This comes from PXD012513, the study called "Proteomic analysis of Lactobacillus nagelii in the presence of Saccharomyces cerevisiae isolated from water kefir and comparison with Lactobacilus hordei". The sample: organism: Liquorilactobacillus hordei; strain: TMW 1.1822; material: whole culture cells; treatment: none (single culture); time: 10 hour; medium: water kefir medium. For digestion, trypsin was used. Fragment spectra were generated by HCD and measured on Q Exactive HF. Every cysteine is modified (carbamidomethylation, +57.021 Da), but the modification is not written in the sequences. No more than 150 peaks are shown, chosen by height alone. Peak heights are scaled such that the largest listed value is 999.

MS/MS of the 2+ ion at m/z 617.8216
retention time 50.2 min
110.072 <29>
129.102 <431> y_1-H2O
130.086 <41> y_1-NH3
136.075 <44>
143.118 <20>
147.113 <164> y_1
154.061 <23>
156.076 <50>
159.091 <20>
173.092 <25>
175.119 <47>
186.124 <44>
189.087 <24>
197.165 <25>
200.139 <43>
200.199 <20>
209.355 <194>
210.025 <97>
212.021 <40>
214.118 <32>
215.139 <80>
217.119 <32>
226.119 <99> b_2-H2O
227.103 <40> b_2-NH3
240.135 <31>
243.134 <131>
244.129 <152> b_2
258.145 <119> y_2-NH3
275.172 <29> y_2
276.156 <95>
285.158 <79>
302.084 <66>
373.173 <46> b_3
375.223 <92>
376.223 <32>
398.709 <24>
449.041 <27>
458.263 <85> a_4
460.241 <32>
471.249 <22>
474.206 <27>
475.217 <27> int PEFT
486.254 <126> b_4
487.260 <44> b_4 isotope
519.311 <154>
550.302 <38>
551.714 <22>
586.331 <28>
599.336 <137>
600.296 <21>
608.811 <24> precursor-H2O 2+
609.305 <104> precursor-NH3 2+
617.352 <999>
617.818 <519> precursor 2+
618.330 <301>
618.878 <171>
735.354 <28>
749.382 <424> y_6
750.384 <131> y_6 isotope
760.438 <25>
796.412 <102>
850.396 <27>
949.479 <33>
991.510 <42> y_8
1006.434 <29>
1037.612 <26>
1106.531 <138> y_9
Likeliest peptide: KDEIPEFTQK
Certainty: 0.99
Precursor error: +3.7 ppm | Backbone bonds with an ion: 6 of 9 | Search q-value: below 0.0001 | Protein: Glycosyl transferase family 2 (BSQ49_10750, A0A3S6QRD3) | Protein's organism: Liquorilactobacillus hordei | Observed mass: 1233.629 Da | Residues the ladder does not order: P5-T8